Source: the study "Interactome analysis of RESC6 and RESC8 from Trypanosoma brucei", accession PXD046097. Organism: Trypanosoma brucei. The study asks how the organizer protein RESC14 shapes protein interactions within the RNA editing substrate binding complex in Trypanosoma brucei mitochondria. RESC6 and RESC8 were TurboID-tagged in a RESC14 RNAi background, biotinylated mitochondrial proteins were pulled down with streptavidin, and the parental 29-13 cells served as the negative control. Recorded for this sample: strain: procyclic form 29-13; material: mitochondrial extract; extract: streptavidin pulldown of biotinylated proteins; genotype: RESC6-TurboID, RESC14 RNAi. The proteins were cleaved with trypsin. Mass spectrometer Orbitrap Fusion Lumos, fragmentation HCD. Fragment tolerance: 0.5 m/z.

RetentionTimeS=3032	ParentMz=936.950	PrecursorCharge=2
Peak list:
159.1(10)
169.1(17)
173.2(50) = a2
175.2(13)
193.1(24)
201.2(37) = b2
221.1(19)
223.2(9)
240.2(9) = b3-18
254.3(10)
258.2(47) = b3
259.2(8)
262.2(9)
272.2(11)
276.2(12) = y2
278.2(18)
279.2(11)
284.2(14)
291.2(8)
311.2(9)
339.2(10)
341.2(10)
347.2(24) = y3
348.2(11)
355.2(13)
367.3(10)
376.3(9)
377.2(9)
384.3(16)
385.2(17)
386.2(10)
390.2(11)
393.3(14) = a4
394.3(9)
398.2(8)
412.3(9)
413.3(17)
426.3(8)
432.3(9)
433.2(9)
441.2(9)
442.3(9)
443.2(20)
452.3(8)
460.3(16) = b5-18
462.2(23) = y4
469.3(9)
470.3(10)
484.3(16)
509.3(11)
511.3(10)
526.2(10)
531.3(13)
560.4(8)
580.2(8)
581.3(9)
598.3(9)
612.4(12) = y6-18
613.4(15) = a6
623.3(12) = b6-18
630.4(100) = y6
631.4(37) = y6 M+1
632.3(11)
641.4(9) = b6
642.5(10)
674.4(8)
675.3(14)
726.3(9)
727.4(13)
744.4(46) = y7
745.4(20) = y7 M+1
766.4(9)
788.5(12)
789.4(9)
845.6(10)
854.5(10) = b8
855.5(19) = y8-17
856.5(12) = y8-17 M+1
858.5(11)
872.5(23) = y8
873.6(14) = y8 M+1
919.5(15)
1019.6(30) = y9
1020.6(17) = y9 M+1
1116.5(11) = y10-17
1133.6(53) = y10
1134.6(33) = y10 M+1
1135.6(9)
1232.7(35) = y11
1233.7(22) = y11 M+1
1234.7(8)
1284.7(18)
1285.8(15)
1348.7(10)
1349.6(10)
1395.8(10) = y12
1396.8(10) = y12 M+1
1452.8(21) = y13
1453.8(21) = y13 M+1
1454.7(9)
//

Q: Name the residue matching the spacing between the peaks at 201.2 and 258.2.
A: Spacing 57.0 -> glycine (G), residue mass 57.0.

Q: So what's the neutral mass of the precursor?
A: 1871.885 Da, where the mass equals 2 times (m/z − 1.00728).

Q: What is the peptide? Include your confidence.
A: SLGYGYVNFQNPADAEK
Assignment confidence: 99%
Competing matches: none

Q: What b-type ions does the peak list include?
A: b2, b3, b6 and b8.